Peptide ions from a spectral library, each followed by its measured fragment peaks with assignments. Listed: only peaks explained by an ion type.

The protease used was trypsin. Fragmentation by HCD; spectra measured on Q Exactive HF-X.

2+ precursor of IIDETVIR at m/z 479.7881
732.3978=1000 [y6]|199.1830=662 [a2]|845.4846=219 [y7]|175.1212=203 [y1]|617.3695=178 [y5]|227.1782=130 [b2]|
288.2064=128 [y2]|488.3251=100 [y4]|102.0567=56 [Imm-E]
P(correct): 99%